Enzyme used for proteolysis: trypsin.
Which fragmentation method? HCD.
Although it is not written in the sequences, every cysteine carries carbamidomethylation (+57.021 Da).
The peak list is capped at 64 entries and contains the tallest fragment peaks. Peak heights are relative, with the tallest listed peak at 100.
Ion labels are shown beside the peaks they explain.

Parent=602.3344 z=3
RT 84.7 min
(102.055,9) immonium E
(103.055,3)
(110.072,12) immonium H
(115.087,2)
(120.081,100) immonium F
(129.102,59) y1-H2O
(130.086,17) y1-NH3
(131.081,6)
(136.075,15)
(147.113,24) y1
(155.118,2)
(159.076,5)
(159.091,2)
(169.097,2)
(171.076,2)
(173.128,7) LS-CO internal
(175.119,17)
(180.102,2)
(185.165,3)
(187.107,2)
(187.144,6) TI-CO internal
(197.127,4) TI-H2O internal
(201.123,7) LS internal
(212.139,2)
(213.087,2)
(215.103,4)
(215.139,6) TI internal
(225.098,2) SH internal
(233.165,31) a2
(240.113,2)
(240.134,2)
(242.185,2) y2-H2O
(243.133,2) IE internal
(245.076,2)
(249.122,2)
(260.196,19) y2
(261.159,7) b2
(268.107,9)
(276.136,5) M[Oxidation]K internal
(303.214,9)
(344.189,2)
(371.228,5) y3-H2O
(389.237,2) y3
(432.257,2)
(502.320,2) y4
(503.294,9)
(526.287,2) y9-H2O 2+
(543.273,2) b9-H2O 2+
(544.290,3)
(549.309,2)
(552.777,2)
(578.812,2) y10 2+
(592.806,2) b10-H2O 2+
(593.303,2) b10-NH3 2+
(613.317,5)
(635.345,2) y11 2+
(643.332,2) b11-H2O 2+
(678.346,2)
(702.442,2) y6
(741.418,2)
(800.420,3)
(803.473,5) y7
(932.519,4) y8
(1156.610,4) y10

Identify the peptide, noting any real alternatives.
FLM[Oxidation]KLSHETVTIELK - firm, 99%

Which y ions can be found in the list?
y1, y2, y3, y4, y6, y7, y8, y10 and y11.

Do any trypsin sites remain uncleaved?
1 skipped, after K4.